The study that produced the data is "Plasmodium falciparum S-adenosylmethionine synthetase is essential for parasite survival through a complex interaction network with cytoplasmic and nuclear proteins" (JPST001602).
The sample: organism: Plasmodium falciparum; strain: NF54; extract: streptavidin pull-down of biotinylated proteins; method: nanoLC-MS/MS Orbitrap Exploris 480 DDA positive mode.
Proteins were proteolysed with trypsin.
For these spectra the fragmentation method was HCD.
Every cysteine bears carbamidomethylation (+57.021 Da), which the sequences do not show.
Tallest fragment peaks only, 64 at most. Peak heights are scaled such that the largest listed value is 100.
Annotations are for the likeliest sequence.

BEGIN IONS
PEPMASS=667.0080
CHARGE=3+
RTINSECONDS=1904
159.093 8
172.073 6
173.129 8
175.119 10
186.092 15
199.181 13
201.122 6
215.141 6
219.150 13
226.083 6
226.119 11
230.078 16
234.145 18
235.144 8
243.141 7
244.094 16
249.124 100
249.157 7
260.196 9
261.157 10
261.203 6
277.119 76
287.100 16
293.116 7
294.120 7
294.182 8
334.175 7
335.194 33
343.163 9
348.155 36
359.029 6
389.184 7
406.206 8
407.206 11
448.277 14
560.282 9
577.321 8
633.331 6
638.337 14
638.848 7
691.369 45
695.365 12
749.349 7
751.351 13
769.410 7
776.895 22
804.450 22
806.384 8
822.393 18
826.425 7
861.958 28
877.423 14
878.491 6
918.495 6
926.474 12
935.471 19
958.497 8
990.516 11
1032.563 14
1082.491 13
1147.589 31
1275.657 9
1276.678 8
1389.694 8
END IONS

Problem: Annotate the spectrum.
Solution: 234.145 [y2 +SK], 335.194 [y3 +T], 448.277 [y4 +I], 577.321 [y5 +E], 691.369 [y6 +N], 804.450 [y7 +I], 1032.563 [y9 +DL], 1147.589 [y10 +D], 638.337 [y11++ +K], 695.365 [y12++ +N], 776.895 [y13++ +Y], 826.425 [y14++ +V], 861.958 [y15++ +A], 926.474 [y16++ +E], 277.119 [b2 +FE], 348.155 [b3 +A], 1082.491 [b9], 159.093 [y3-H2O++], 249.124 [a2], 215.141 [int. IT], 226.083 [int. NE-H2O], 244.094 [int. NE], 334.175 [int. AVY]

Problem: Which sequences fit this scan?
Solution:
  FEAVYNKDDLINEITSK, probability 99%

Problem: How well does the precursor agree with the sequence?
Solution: Calculated m/z 667.0055 implies an error of +3.8 ppm.

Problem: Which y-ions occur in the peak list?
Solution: y2, y3, y4, y5, y6, y7, y9, y10, y11, y12, y13, y14, y15 and y16.

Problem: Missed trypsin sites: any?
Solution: 1 (after K7).